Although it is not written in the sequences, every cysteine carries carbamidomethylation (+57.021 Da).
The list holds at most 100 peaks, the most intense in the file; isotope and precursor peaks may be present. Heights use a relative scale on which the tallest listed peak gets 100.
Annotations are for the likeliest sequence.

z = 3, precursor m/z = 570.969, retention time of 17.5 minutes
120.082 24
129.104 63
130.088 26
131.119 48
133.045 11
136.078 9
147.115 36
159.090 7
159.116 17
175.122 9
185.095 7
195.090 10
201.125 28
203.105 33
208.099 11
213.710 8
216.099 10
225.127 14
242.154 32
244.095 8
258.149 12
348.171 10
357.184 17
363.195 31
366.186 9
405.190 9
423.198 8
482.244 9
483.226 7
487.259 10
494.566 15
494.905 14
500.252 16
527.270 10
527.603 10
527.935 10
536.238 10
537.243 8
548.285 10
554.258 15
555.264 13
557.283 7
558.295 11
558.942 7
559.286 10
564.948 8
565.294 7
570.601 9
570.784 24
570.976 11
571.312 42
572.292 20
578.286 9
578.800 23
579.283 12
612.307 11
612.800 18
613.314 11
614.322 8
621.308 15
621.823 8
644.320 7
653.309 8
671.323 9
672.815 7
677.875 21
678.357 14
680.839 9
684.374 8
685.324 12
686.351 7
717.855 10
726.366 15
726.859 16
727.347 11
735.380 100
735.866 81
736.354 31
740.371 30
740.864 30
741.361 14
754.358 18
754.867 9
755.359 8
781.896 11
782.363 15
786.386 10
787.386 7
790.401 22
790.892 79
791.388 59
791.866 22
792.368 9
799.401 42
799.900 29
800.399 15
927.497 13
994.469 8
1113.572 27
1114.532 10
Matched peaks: y1-H2O = 129.104; y1-NH3 = 130.088; y1 = 147.115; b2-NH3 = 225.127; b2 = 242.154; y2-H2O = 258.149; b3 = 357.184; y3 = 363.195; y4-H2O = 482.244; y4-NH3 = 483.226; y4 = 500.252; y10-H2O^2 = 548.285; y10^2 = 557.283; precursor-H2O^3 = 564.948; precursor-NH3^3 = 565.294; y11-H2O^2 = 612.307; y11-NH3^2 = 612.800; y11^2 = 621.308; y6 = 684.374; y13-H2O^2 = 726.366; y13-NH3^2 = 726.859; y13^2 = 735.380; y7-NH3 = 782.363; y14-H2O^2 = 790.401; y14-NH3^2 = 790.892; y14-NH3^2 iso1 = 791.388; y7 = 799.401; y7 iso1 = 800.399; y8 = 927.497; y10 = 1113.572
Peptide: LQDLQGEKDALHSEK (99%)
Formula: C72H119N21O27 | Calculated monoisotopic mass: 1709.8584 Da | From protein: Protein diaphanous homolog 1 (DIAPH1, O60610) | Observed mass: 1709.885 Da | Order taken from the database: L1-Q2, G6-E7, A10-L11, S13-E14

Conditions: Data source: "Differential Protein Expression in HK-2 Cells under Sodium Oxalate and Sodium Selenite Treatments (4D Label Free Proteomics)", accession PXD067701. The analysed material came from Homo sapiens. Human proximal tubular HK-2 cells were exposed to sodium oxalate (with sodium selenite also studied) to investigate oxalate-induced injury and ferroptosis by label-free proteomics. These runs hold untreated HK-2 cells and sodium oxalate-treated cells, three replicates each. Recorded for this sample: strain: HK-2; material: cells; treatment: sodium oxalate. The peptides result from digestion with trypsin. Precursors were fragmented using HCD; instrument: Q Exactive.